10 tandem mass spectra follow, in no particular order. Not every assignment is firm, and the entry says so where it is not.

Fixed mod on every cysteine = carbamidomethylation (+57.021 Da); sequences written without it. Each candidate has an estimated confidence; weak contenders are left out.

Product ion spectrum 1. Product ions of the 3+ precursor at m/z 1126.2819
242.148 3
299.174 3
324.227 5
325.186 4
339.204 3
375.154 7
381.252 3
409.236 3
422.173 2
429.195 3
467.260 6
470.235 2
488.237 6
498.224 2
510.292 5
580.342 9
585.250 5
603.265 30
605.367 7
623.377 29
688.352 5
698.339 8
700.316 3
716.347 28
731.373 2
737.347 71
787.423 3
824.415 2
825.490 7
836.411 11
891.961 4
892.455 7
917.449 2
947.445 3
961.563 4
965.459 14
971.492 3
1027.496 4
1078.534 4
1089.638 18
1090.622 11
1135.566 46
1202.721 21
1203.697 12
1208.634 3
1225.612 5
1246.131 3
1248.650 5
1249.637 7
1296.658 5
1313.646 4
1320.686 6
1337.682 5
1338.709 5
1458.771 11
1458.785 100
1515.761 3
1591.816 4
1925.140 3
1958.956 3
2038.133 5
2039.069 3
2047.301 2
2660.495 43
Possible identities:
  SSAELDIPPTLTLPQIQIPLLGLEVPENSYK selected as M+1 | good, 90%
Assigned peaks: 242.148: int. QI, 324.227: int. IPL, 339.204: int. LPQ, 375.154: b4, 381.252: int. PLLG, 467.260: int. PQIQ, 488.237: b5, 510.292: int. PPTLT, 580.342: int. PQIQI, 585.250: b6-H2O, 603.265: b6, 623.377: int. PPTLTL, 688.352: a7, 698.339: b7-H2O, 716.347: b7, 737.347: y6, 836.411: y7, 892.455: b9-H2O, 947.445: y8-H2O, 965.459: y8, 1078.534: y9, 1135.566: y10, 1225.612: b12, 1248.650: y11, 1320.686: b13-H2O, 1338.709: b13, 1458.785: y13, 2038.133: y18, 2660.495: y24

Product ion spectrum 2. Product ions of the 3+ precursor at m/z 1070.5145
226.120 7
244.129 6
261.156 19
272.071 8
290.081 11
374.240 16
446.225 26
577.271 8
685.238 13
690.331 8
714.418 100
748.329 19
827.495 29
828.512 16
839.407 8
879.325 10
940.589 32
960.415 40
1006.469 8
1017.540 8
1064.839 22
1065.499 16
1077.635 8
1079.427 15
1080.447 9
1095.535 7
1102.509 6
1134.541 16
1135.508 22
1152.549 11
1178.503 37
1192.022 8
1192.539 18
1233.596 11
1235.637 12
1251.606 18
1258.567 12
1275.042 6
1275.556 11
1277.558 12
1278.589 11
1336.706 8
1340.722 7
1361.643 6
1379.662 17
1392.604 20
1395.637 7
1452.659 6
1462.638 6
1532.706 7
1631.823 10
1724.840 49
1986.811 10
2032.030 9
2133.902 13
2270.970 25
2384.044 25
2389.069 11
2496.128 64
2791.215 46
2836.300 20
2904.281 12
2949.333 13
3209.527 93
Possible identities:
  CQ(-nh3)GGNNAGHTVVVDSVEYDFHLLPSGVLNK | speculative, 15%
  CQGGN(-nh3)NAGHTVVVDSVEYDFHLLPSGVLNK | speculative, 10%
  CQGGNN(-nh3)AGHTVVVDSVEYDFHLLPSGVLNK | speculative, 10%
The site of the modification is ambiguous.
Assigned peaks (first sequence): 244.129: y2-NH3, 261.156: y2, 272.071: b2, 374.240: y3, 685.238: b7, 714.418: y7, 827.495: y8, 879.325: b9, 940.589: y9, 1064.839: parent-NH3^3, 1077.635: y10, 1079.427: b11, 1178.503: b12, 1192.022: b22^2, 1277.558: b13, 1392.604: b14, 1631.823: y14, 2032.030: y18, 2496.128: b23, 2836.300: b27, 2949.333: b28, 3209.527: parent

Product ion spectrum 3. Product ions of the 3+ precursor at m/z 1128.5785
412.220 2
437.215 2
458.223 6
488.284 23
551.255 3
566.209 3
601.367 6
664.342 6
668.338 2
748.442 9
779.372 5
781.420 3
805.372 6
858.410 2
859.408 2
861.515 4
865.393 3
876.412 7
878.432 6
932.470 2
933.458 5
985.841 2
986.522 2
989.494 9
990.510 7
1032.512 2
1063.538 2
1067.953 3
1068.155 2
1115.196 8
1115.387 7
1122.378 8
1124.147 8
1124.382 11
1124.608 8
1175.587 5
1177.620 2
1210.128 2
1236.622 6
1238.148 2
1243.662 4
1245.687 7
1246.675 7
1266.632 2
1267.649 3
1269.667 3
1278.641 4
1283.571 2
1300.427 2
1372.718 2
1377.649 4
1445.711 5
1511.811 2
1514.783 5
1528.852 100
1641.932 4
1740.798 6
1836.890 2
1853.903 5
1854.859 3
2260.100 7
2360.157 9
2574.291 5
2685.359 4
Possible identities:
  ISQEPSYALSVSDFTDLPSVQQQLFININK selected as M+2 | good, 90%
Assigned peaks: 412.220: int. PSVQ, 458.223: b4, 488.284: y4, 601.367: y5, 668.338: int. PSVQQQ, 748.442: y6, 805.372: b7, 858.410: b8-H2O, 859.408: b8-H2O iso1, 861.515: y7, 876.412: b8, 989.494: b9, 1175.587: b11, 1245.687: y10, 1377.649: b13, 1511.811: y13-NH3, 1528.852: y13, 1641.932: y14, 1740.798: b16, 1853.903: b17

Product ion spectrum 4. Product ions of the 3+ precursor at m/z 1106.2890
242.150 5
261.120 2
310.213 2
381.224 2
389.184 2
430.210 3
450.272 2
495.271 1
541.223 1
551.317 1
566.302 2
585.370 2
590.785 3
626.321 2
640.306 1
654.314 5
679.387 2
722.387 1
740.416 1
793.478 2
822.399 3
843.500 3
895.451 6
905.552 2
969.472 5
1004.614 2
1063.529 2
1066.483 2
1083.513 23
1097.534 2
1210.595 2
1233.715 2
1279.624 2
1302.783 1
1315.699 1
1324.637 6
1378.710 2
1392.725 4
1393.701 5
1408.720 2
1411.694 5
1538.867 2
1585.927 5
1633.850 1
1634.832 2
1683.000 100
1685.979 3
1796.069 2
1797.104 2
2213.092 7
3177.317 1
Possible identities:
  LQPPSGSDLPAFNPVLPPAAITQVLLLANPHK selected as M+1 | good, 90%
Assigned peaks: 242.150: b2, 310.213: int. PVL, 381.224: y3, 450.272: int. PPAAI, 495.271: y4, 541.223: int. PPSGSD, 551.317: int. PPAAIT, 566.302: y5, 679.387: y6, 793.478: y15^2, 895.451: b9, 905.552: y8, 1004.614: y9, 1063.529: b11, 1210.595: b12, 1233.715: y11, 1324.637: b13, 1585.927: y15, 1633.850: b16, 1683.000: y16, 1796.069: y17

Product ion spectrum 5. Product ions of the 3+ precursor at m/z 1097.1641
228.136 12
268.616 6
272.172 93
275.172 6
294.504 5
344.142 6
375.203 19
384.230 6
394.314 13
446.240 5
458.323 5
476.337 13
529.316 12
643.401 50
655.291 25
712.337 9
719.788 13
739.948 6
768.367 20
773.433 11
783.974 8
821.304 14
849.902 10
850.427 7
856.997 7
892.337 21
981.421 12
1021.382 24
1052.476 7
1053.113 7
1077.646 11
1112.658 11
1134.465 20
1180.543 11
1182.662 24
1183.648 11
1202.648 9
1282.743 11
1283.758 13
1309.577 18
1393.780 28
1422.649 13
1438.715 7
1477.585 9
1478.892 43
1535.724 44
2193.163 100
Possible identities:
  HGGEGLDSEVAQEILYLDEVLEANCCDPR selected as M+1 | good, 90%
Assigned peaks: 272.172: y2, 655.291: b13^2, 768.367: b15^2, 821.304: y6, 849.902: b16^2, 892.337: y7, 981.421: b10, 1021.382: y8, 1052.476: b11, 1134.465: y9, 1180.543: b12, 1309.577: b13, 1422.649: b14, 1477.585: y12, 1535.724: b15

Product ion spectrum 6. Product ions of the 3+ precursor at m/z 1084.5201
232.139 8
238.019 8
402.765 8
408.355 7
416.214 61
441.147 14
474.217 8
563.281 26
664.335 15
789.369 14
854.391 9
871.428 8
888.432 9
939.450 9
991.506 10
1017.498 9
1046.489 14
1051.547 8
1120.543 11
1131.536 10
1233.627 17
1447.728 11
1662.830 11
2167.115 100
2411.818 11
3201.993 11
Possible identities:
  NFGNNLEVYFSPIM(ox)DNFNTIQLTFPN(deam)GK | tentative, 45%
  NFGNNLEVYFSP(ox)IMDNFNTIQLTFPN(deam)GK | speculative, 5%
The site of the modification is ambiguous.
Assigned peaks (first sequence): 416.214: y4, 563.281: y5, 664.335: y6, 888.432: b8, 1233.627: y11

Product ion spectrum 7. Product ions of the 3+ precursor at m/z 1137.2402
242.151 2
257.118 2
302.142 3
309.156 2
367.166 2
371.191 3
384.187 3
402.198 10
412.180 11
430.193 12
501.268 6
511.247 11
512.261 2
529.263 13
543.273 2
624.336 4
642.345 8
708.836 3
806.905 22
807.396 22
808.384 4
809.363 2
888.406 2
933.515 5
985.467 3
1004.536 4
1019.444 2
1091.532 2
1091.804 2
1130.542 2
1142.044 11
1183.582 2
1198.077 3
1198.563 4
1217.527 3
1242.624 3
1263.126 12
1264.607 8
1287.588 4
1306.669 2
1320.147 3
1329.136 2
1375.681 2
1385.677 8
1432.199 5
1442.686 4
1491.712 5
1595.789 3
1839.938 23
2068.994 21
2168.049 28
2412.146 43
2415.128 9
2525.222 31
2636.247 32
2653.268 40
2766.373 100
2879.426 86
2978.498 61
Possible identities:
  TGN(deam)GVVILQIEDVNDNIPVIQRPDLNMCNR selected as M+2 | good, 90%
Assigned peaks: 242.151: int. LQ, 371.191: int. QIE, 402.198: a5, 412.180: b5-H2O, 430.193: b5, 501.268: a6, 511.247: b6-H2O, 529.263: b6, 624.336: b7-H2O, 642.345: b7, 708.836: y11^2, 806.905: y13^2, 1019.444: y8, 1142.044: y19^2, 1198.077: y20-NH3^2, 1263.126: y21^2, 1595.789: y13-NH3, 1839.938: y15, 2068.994: y17, 2168.049: y18, 2412.146: y20, 2525.222: y21, 2636.247: y22-NH3, 2653.268: y22, 2766.373: y23, 2879.426: y24, 2978.498: y25

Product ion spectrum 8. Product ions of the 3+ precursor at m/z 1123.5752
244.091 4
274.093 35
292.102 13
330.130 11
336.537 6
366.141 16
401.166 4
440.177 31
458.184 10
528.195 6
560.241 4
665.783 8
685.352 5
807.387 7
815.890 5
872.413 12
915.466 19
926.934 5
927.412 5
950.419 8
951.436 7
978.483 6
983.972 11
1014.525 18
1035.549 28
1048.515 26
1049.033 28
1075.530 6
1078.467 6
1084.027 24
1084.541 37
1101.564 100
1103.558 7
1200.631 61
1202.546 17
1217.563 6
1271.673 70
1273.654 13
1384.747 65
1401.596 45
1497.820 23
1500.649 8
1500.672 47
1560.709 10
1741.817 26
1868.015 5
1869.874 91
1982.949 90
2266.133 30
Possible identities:
  EVSADRYEQHDAVLQQLLAVSVNQAAQLDR selected as M+2 | firm, 99%
Assigned peaks: 665.783: b11^2, 807.387: b14^2, 915.466: y8, 926.934: b16-NH3^2, 950.419: b8, 1014.525: y9, 1048.515: b18^2, 1075.530: b19-NH3^2, 1078.467: b9, 1084.027: b19^2, 1084.541: y10-NH3, 1101.564: y10, 1200.631: y11, 1271.673: y12, 1273.654: y23^2, 1384.747: y13, 1401.596: b12, 1497.820: y14, 1500.672: b13, 1741.817: b15, 1869.874: b16, 1982.949: b17, 2266.133: b20

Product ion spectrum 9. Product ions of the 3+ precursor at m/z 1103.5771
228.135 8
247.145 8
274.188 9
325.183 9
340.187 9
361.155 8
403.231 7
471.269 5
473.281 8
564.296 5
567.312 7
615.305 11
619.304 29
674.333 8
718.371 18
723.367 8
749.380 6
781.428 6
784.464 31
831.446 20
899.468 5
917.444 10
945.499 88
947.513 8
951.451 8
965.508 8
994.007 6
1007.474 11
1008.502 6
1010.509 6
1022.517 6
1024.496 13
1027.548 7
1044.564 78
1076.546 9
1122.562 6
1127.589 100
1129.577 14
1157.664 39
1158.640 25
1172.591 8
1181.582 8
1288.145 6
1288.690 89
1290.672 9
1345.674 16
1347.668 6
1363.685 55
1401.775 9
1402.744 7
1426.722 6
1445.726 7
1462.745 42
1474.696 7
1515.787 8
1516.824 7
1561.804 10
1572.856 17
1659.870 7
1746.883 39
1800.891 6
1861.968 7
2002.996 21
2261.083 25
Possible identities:
  QCGLRPPTNPLEVVSSGNLMLVNLVTDEVR selected as M+1 | firm, 99%
Assigned peaks: 228.135: int. NL, 274.188: y2, 340.187: int. PLE, 403.231: y3, 615.305: b5, 619.304: y5, 718.371: y6, 723.367: b13-NH3^2, 831.446: y7, 945.499: y8, 1007.474: b9-NH3, 1010.509: b19^2, 1024.496: b9, 1027.548: y9-NH3, 1044.564: y9, 1157.664: y10, 1288.690: y11, 1345.674: b12-H2O, 1363.685: b12, 1401.775: y12, 1445.726: b13-NH3, 1462.745: b13, 1561.804: b14, 1572.856: y14, 1659.870: y15, 1746.883: y16, 2002.996: b19-NH3

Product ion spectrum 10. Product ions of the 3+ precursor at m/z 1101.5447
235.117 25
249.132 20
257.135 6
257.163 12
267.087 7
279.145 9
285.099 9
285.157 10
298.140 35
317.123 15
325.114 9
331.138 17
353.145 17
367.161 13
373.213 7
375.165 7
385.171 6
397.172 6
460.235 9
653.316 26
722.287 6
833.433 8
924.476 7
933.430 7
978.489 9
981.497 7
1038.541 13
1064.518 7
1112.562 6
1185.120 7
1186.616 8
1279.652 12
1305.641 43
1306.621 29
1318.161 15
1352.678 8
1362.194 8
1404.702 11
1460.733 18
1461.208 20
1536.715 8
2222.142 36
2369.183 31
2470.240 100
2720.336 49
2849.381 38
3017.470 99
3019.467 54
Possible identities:
  GNIPAESYTFFIDTLLDTIRDEIAGCIEK selected as M+1 | good, 85%
Assigned peaks: 257.163: a3, 285.157: b3, 298.140: int. PAE, 385.171: int. PAES, 460.235: y8^2, 933.430: b9, 981.497: y17^2, 1185.120: y20^2, 1404.702: y12, 1460.733: y25^2, 2222.142: y19, 2369.183: y20, 2470.240: y21, 2720.336: y23, 2849.381: y24, 3017.470: y26

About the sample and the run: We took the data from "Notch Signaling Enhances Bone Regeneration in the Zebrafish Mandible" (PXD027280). organism=Danio rerio. Proteolysis: trypsin. Measurements were performed with Q Exactive HF as the instrument. Processing: isotope clusters collapsed and converted to charge 1; other peaks left as measured.